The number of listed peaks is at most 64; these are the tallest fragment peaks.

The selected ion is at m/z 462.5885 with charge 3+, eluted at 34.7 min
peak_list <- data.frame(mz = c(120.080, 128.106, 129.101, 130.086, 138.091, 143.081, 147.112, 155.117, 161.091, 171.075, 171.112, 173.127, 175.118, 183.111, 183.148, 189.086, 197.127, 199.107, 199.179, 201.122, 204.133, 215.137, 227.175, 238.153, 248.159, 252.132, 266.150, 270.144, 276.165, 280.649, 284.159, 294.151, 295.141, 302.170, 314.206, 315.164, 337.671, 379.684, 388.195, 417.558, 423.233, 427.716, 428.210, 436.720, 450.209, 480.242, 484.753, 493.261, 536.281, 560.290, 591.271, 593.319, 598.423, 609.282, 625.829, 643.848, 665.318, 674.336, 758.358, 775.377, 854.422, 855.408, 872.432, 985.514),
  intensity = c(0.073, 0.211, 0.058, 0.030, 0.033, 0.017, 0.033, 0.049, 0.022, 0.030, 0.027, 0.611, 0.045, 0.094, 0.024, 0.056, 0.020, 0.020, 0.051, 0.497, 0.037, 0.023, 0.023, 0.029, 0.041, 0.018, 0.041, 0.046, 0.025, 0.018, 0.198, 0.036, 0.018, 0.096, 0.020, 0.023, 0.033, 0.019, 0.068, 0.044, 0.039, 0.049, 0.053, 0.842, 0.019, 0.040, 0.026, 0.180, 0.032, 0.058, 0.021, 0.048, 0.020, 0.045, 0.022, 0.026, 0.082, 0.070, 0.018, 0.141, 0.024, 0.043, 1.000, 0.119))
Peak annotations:
mz,ion
175.118,y1 +R
276.165,y2 +T
423.233,y3 +F
560.290,y4 +H
280.649,y4²⁺
674.336,y5 +N
337.671,y5²⁺
775.377,y6 +T
388.195,y6²⁺
872.432,y7 +P
436.720,y7²⁺
985.514,y8 +L
493.261,y8²⁺
593.319,y10²⁺ +SL
643.848,y11²⁺ +T
201.122,b2 +VT
758.358,y6-NH3
379.684,y6-NH3²⁺
854.422,y7-H2O
855.408,y7-NH3
427.716,y7-H2O²⁺
428.210,y7-NH3²⁺
484.753,y8-NH3²⁺
183.111,b2-H2O
270.144,b3-H2O
173.127,a2
161.091,internal TS-CO
171.075,internal TS-H2O
171.112,internal PT-CO
189.086,internal TS
199.107,internal PT
199.179,internal LL-CO
227.175,internal LL
284.159,internal TSL-H2O
302.170,internal TSL
314.206,internal SLL
450.209,internal PTNH
120.080,Imm-F
Putative peptide: VTSLLPTNHFTR, 0.99
Molecular formula: C62H100N18O18 | Monoisotopic mass: 1384.7463 Da | Precursor mass error: -1.9 ppm | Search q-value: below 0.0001 | Organism: Caenorhabditis elegans

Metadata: Taxon: Caenorhabditis elegans. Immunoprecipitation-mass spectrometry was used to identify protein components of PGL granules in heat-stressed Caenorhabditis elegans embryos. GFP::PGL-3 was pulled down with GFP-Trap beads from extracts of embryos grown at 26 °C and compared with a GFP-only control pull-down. The sample: material: embryos; treatment: heat stress (26 °C); extract: GFP-Trap immunoprecipitation. Peptides were generated by digestion with trypsin. These are HCD spectra acquired on Orbitrap Exploris 480.